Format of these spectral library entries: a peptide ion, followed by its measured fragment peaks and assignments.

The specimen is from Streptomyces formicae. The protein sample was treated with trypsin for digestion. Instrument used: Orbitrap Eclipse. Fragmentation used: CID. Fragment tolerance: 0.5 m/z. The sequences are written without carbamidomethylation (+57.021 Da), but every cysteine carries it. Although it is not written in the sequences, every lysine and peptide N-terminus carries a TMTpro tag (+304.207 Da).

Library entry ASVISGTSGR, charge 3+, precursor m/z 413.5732
(230.0 8);
(232.1 5) <y2>;
(272.7 4);
(273.6 40);
(274.1 10);
(281.7 5);
(282.6 18) <y6^2>;
(283.1 5);
(319.2 8) <y3>;
(330.1 31);
(330.6 10);
(338.2 100);
(338.7 17);
(339.2 21);
(339.7 6);
(355.2 17);
(355.7 23);
(356.2 12);
(368.8 7);
(372.9 26) <b5-H2O^2>;
(381.7 86) <b5^2>;
(382.2 27);
(387.3 6);
(387.7 6);
(388.3 17);
(392.9 7);
(395.3 8);
(398.5 6);
(401.5 87);
(403.3 4);
(404.6 34);
(407.5 26);
(420.1 13) <y4>;
(451.3 8);
(459.2 28);
(460.2 7);
(460.7 7);
(461.3 6);
(463.2 5) <b2>;
(470.7 15);
(471.3 26);
(471.9 8);
(477.2 36) <y5>;
(478.3 7) <y5 M+1>;
(495.3 5);
(497.8 9);
(498.9 6);
(499.3 8);
(504.4 8) <b8^2>;
(522.4 4);
(539.5 7);
(540.2 5);
(541.8 6);
(546.2 81);
(547.2 13);
(550.3 4);
(561.4 5);
(562.3 97) <b3>;
(563.4 21) <b3 M+1>;
(564.3 44) <y6>;
(565.2 8) <y6 M+1>;
(659.2 4);
(675.4 35) <b4>;
(676.4 8) <b4 M+1>
Confidence in the match: 0.99